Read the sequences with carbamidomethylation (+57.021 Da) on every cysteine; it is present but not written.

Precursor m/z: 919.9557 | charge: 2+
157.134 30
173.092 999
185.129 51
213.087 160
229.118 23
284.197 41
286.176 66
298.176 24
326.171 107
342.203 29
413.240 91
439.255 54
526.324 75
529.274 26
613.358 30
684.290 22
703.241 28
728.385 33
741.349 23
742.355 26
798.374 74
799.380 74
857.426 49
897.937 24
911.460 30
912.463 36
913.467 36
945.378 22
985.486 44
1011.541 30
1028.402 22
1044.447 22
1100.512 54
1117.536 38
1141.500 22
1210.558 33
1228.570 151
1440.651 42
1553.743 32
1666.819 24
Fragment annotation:
  173.092 y(2)
  286.176 y(3)
  185.129 b(2)
  284.197 b(3)
  413.240 b(4)
  526.324 b(5)
  613.358 b(6)
  728.385 b(7)
  857.426 b(8)
  985.486 b(9)
  1100.512 b(10)
  1228.570 b(11)
  1440.651 b(13)
  1553.743 b(14)
  1666.819 b(15)
  1210.558 b(11)-H2O
  157.134 a(2)
  213.087 int PD
  229.118 int VE
  326.171 int PDL
  342.203 int IVE
  439.255 int PDLL
Putative peptide: AIVELSDEQDQPDLLPG
Certainty: 99%
PTMs: none; Chemical formula: C79H127N19O31; Theoretical neutral mass: 1837.8945 Da; Error: +1.3 ppm; Share of listed intensity explained: 79%; Bond coverage: 13 of 16; Residues the ladder does not order: A1-I2, P12-D13, P16-G17

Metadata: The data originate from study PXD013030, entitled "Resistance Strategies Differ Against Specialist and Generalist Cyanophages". Peptides were generated by digestion with trypsin. Fragmentation: HCD; instrument: Q Exactive.